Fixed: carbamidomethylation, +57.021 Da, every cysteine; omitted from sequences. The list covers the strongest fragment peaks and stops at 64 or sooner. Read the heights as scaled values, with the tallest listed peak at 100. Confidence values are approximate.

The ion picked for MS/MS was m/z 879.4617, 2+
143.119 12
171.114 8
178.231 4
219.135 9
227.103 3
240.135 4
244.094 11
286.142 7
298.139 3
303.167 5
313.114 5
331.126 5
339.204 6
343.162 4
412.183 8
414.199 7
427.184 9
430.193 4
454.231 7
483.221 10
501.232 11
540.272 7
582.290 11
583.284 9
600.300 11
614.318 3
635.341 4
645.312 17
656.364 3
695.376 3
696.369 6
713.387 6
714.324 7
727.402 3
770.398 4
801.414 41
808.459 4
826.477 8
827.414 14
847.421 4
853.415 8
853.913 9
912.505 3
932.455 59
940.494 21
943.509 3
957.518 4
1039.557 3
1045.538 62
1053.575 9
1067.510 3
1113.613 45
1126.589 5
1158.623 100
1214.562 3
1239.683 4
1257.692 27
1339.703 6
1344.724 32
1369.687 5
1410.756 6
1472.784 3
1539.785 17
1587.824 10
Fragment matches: 219.14 (y2 +LS) | 645.31 (y6) | 801.41 (y7 +R) | 932.46 (y8 +M) | 1045.54 (y9 +L) | 1158.62 (y10 +L) | 1257.69 (y11 +V) | 1344.72 (y12 +S) | 1472.78 (y13 +Q) | 1587.82 (y14 +D) | 171.11 (b2 +AV) | 286.14 (b3 +D) | 414.20 (b4 +Q) | 501.23 (b5 +S) | 600.30 (b6 +V) | 713.39 (b7 +L) | 826.48 (b8 +L) | 957.52 (b9 +M) | 1113.61 (b10 +R) | 1339.70 (b12 +PE) | 1410.76 (b13 +A) | 1539.79 (b14 +E) | 770.40 (b14^2) | 1239.68 (y11-18) | 483.22 (b5-18) | 582.29 (b6-18) | 695.38 (b7-18) | 808.46 (b8-18) | 143.12 (a2) | 227.10 (internal PE) | 244.09 (internal DQ) | 298.14 (internal PEA) | 313.11 (internal DQS-18) | 331.13 (internal DQS) | 343.16 (internal VDQ) | 427.18 (internal PEAE) | 430.19 (internal VDQS) | 540.27 (internal PEAEL)
Rank 1: AVDQSVLLMRPEAELS
Probability: 0.99
Next best: none close
Mods: none; Chemical formula: C75H128N20O26S; Calculated mass: 1756.9029 Da; Error: +3.4 ppm; Bonds covered: 12 of 15; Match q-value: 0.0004; Source protein: Alpha-2-macroglobulin (A2M, Q7SIH1); Location: 599-614; Residues the ladder does not order: A1-V2, P11-E12, L15-S16

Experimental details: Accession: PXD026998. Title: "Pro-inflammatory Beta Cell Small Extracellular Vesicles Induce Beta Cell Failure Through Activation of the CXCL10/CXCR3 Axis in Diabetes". This one is from Mus musculus. Proteins were cut into peptides with trypsin. Acquired on Orbitrap Fusion Lumos with HCD.